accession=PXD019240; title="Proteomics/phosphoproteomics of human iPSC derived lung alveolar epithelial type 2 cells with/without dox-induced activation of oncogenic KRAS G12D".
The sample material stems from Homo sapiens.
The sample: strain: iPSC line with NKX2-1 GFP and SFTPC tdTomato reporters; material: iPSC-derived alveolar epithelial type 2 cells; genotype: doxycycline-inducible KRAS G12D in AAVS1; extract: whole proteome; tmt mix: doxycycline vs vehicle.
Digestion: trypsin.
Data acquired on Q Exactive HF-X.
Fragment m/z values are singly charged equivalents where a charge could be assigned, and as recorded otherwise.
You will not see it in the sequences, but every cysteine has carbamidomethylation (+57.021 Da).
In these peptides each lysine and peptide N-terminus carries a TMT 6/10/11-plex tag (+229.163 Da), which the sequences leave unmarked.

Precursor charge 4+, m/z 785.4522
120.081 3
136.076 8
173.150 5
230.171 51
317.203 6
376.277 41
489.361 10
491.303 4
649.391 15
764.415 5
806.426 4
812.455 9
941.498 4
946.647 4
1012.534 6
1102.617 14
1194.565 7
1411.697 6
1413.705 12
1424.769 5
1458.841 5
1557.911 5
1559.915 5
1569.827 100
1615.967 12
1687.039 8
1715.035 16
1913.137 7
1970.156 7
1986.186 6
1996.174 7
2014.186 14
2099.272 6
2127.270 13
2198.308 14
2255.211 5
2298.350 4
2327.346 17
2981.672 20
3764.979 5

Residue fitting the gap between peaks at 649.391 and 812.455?
The gap is 163.064, which matches tyrosine (Y), residue mass 163.063.

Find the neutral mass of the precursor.
In daltons, 3137.780, from (m/z − 1.00728) × 4.

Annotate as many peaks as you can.
| m/z | ion |
|---|---|
| 136.076 | immonium Y |
| 230.171 | tag ion |
| 376.277 | y1+ |
| 489.361 | y2+ |
| 649.391 | y3+ |
| 812.455 | y4+ |
| 941.498 | y5+ |
| 1012.534 | y6+ |
| 1102.617 | b6+ |
| 1424.769 | y10+ |
| 1615.967 | b9+ |
| 1687.039 | a10+ |
| 1715.035 | b10+ |
| 1913.137 | b12+ |
| 1986.186 | a13+ |
| 1996.174 | b13-H2O+ |
| 2014.186 | b13+ |
| 2099.272 | a14+ |
| 2127.270 | b14+ |
| 2198.308 | b15+ |
| 2327.346 | b16+ |

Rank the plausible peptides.
AEAEKDGVKVPTTLAEYCIK
Estimated probability: 99%

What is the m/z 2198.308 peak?
The ion observed at m/z 2198.308 is b15+. It represents the first 15 residues (AEAEKDGVKVPTTLA), charge 1+.

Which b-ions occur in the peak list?
b6, b9, b10, b12, b13, b14, b15 and b16.

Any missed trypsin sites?
Cleavage did not occur after K5 and K9; the total is 2.